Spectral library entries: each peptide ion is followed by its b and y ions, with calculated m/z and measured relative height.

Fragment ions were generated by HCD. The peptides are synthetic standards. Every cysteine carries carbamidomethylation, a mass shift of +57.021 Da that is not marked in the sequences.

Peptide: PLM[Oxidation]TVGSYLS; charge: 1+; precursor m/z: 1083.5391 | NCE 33
358.180   1000 b(3), 459.227   540 b(4), 211.144   370 b(2), 558.296   130 b(5),
702.349   70 b(7), 615.317   50 b(6), 865.412   30 b(8), 219.134   20 y(2),
625.319   20 y(6), 382.197   10 y(3), 978.496   10 b(9)

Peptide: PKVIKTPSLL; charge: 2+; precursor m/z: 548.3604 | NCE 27
870.566   1000 y(8), 226.155   760 b(2), 482.813   520 b(9)(2+), 771.497   490 y(7),
325.223   340 b(3), 499.834   340 y(9)(2+), 429.271   250 y(4), 658.413   250 y(6),
438.307   150 b(4), 530.318   150 y(5), 245.186   100 y(2), 964.619   100 b(9),
998.661   100 y(9), 132.102   90 y(1), 667.450   90 b(6), 426.271   80 b(8)(2+),
851.535   70 b(8), 566.402   60 b(5), 332.218   10 y(3)

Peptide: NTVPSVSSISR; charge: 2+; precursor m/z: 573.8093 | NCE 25
832.452   1000 y(8), 216.098   200 b(2), 416.730   190 y(8)(2+), 315.166   170 b(3),
466.264   80 y(9)(2+), 931.521   60 y(9), 549.299   30 y(5), 735.400   20 y(7)

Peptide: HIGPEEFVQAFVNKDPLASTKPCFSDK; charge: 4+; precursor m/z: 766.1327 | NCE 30
753.324   1000 y(6), 810.378   829 b(7), 251.150   771 b(2), 663.310   600 b(6),
675.840   486 y(12)(2+), 856.426   457 b(15)(2+), 909.446   428 b(8), 1069.498   314 y(9),
903.956   286 y(16)(2+), 1350.672   286 y(12), 854.422   257 y(15)(2+), 977.491   257 y(17)(2+),
1013.009   257 y(18)(2+), 455.227   229 b(8)(2+), 937.793   229 y(25)(3+), 1108.542   229 b(10),
554.775   200 b(10)(2+), 881.419   200 y(7), 904.952   200 b(16)(2+), 1140.535   200 y(10),
147.113   171 y(1), 797.401   171 y(14)(2+), 1037.505   171 b(9), 982.466   143 y(8),
405.693   114 b(7)(2+), 534.267   114 b(5), 570.771   114 y(10)(2+), 733.353   114 y(13)(2+),
1077.038   114 y(19)(2+), 1255.611   114 b(11), 349.172   86 y(3), 519.256   86 b(9)(2+),
535.253   86 y(9)(2+), 656.271   86 y(5), 961.494   86 b(17)(2+), 1465.699   86 y(13),
262.140   29 y(2), 377.165   29 y(6)(2+), 496.240   29 y(4), 651.996   29 y(17)(3+),
718.361   29 y(19)(3+), 734.865   29 b(13)(2+), 751.384   29 y(20)(3+), 886.435   29 y(23)(3+),
997.013   29 b(18)(2+)

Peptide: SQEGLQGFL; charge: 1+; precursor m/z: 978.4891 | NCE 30
216.098   1000 b(2), 402.162   670 b(4), 515.246   660 b(5), 464.250   620 y(4),
345.140   500 b(3), 847.394   290 b(8), 279.170   260 y(2), 643.305   260 b(6),
700.326   220 b(7), 577.334   180 y(5), 763.398   150 y(7)

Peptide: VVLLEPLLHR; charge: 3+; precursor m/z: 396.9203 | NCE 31
635.399   1000 y(5), 318.203   400 y(5)(2+), 764.441   340 y(6), 175.119   210 y(1),
199.144   210 b(2), 425.262   210 y(3), 877.525   150 y(7), 312.178   130 y(2),
538.346   110 y(4)

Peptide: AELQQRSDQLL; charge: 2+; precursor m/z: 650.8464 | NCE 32
201.087   1000 b(2), 1056.507   970 b(9), 928.448   680 b(8), 859.463   380 y(7),
245.186   370 y(2), 987.522   370 y(8), 1100.606   290 y(9), 528.757   230 b(9)(2+),
132.102   200 y(1), 314.171   190 b(3), 731.405   190 y(6), 464.728   160 b(8)(2+),
1169.591   120 b(10), 442.230   80 b(4), 585.299   80 b(10)(2+), 813.421   60 b(7),
570.288   30 b(5), 407.214   10 b(7)(2+)

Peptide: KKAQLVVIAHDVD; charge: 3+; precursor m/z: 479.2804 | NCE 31
768.389   1000 y(7), 669.320   780 y(6), 556.236   700 y(5), 569.377   610 b(5),
485.199   580 y(4), 668.445   550 b(6), 334.726   370 b(6)(2+), 602.364   300 b(11)(2+),
129.102   270 b(2)(2+), 134.045   220 y(1), 285.192   200 b(5)(2+), 767.514   140 b(7),
456.293   130 b(4), 867.457   110 y(8), 335.164   100 y(6)(2+), 384.698   90 y(7)(2+),
257.197   80 b(2), 384.261   80 b(7)(2+), 651.898   50 b(12)(2+), 233.113   40 y(2),
328.234   40 b(3), 544.851   30 b(10)(2+), 880.598   20 b(8), 951.635   20 b(9),
434.232   10 y(8)(2+), 440.803   10 b(8)(2+)

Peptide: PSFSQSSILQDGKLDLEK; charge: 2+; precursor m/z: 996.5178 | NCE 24
923.465   1000 b(17)(2+), 1158.636   926 y(10), 802.467   726 y(7), 1190.569   674 b(11),
904.475   537 y(16)(2+), 830.941   411 y(15)(2+), 1045.552   400 y(9), 1358.753   400 y(12),
917.494   389 y(8), 947.991   389 y(17)(2+), 1445.785   379 y(13), 389.239   337 y(3),
1603.796   326 b(15), 504.266   316 y(4), 947.483   316 b(9), 1075.542   274 b(10),
834.399   200 b(8), 1573.843   200 y(14), 147.113   189 y(1), 547.251   189 b(5),
1488.769   179 b(14), 1716.880   179 b(16), 276.155   158 y(2)

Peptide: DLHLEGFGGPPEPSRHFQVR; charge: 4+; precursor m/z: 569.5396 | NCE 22
626.831   1000 y(10)(2+), 450.574   655 y(11)(3+), 926.437   382 b(9), 675.357   327 y(11)(2+),
732.379   200 y(13)(2+), 488.588   164 y(13)(3+), 469.581   127 y(12)(3+), 463.722   91 b(9)(2+),
513.783   91 y(8)(2+), 703.868   91 y(12)(2+), 665.325   73 b(6), 812.394   73 b(7),
435.211   55 b(8)(2+), 869.415   55 b(8), 512.248   36 b(10)(2+), 560.775   36 b(11)(2+),
578.305   36 y(9)(2+), 608.304   36 b(5), 366.177   18 b(3), 479.261   18 b(4),
637.327   18 y(17)(3+)

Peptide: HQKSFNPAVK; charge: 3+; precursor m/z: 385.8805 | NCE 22
455.730   1000 b(8)(2+), 414.271   950 y(4), 505.264   740 b(9)(2+), 147.113   570 y(1),
207.639   270 y(4)(2+), 528.314   220 y(5), 246.181   150 y(2), 266.125   150 b(2),
371.685   150 b(6)(2+), 628.320   140 b(5), 420.212   130 b(7)(2+), 742.363   130 b(6),
509.788   120 y(9)(2+), 314.664   110 b(5)(2+), 394.220   80 b(3), 675.382   80 y(6),
317.218   70 y(3), 445.758   70 y(8)(2+), 241.130   60 b(4)(2+), 762.414   60 y(7),
381.711   40 y(7)(2+), 264.661   20 y(5)(2+), 338.195   20 y(6)(2+), 481.252   20 b(4),
910.453   20 b(8)